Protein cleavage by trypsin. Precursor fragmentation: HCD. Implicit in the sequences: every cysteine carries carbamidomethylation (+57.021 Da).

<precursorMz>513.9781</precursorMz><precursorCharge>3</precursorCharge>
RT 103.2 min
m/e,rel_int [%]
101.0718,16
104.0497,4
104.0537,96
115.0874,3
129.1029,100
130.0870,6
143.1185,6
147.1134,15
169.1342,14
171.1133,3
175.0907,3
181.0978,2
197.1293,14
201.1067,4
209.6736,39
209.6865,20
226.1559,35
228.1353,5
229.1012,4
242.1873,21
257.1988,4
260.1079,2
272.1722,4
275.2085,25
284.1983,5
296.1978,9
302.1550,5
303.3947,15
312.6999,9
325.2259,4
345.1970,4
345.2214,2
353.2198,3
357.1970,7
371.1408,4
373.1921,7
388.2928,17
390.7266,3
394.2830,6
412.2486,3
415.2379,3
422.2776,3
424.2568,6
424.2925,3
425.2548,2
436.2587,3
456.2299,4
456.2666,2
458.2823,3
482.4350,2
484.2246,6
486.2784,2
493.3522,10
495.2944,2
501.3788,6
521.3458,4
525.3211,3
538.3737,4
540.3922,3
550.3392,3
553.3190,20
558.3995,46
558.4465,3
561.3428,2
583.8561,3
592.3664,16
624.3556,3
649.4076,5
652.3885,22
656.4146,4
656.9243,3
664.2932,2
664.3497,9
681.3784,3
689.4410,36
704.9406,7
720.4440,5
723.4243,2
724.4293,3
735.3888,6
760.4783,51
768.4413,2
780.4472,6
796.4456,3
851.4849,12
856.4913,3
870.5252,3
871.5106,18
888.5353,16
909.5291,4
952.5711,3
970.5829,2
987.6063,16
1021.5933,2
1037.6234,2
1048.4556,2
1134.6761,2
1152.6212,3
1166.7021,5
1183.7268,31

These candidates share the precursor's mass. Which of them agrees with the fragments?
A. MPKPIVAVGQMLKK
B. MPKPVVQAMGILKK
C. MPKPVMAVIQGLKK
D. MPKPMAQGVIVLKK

B. Matching the b and y ions to the spectrum gives 11 for A, 22 for B, 12 for C and 10 for D.

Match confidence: high, 99%
Marked peaks: {"101.0718": "imm(Q)", "104.0537": "imm(M)", "129.1029": "y1-H2O", "130.0870": "y1-NH3", "143.1185": "int GI-CO", "147.1134": "y1", "169.1342": "int PV-CO", "171.1133": "int GI", "197.1293": "int PV", "201.1067": "a2", "226.1559": "int PK", "228.1353": "int VQ", "229.1012": "b2", "242.1873": "int LK", "257.1988": "y2-H2O", "260.1079": "int AMG", "275.2085": "y2", "284.1983": "int GIL", "296.1978": "int PVV", "302.1550": "int MGI", "325.2259": "int KPV", "345.2214": "y6 2+", "357.1970": "b3", "373.1921": "int AMGI", "388.2928": "y3", "390.7266": "b7 2+", "415.2379": "int MGIL", "422.2776": "int PKPV", "424.2568": "int PVVQ", "424.2925": "int KPVV", "436.2587": "y8-NH3 2+", "495.2944": "int PVVQA", "501.3788": "y4", "521.3458": "int PKPVV", "525.3211": "a5", "553.3190": "b5", "558.3995": "y5", "583.8561": "y11-NH3 2+", "592.3664": "y11 2+", "624.3556": "b12-H2O 2+", "649.4076": "int PKPVVQ", "652.3885": "b6", "656.4146": "y12 2+", "689.4410": "y6", "704.9406": "y13 2+", "760.4783": "y7", "780.4472": "b7", "851.4849": "b8", "871.5106": "y8-NH3", "888.5353": "y8", "970.5829": "y9-NH3", "987.6063": "y9", "1152.6212": "b11", "1166.7021": "y11-NH3", "1183.7268": "y11"}